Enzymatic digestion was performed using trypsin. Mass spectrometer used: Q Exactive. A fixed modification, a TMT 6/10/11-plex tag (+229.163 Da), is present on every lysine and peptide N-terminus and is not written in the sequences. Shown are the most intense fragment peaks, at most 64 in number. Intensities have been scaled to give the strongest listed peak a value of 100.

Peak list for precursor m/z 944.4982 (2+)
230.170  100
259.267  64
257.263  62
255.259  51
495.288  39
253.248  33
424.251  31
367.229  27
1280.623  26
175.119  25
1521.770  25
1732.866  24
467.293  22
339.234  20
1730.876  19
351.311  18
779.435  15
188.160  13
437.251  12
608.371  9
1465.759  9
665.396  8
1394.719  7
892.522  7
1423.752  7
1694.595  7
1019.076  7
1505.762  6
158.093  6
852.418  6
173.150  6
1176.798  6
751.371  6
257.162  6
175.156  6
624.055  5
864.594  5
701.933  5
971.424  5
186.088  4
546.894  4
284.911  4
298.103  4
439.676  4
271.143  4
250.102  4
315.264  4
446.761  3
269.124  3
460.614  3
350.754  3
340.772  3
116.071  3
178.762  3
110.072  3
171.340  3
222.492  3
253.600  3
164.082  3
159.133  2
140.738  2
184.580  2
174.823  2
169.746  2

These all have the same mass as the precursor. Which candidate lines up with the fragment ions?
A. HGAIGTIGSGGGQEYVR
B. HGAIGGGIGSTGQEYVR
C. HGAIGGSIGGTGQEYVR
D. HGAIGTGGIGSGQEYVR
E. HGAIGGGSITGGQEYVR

B. b and y ions that find a matching peak: 10 for A, 14 for B, 11 for C, 10 for D and 11 for E.

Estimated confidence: 0.99
Peak annotations:
y1 175.119
y3 437.251
y6 751.371
y7 852.418
y13 1280.623
y16 1521.770
b1 367.229
b2 424.251
b3 495.288
b4 608.371
b5 665.396
b7 779.435
b8 892.522
b8++ 446.761
y1-NH3 158.093
y2-NH3 257.162
a1 339.234
a3 467.293
imm H 110.072
whole tag 230.170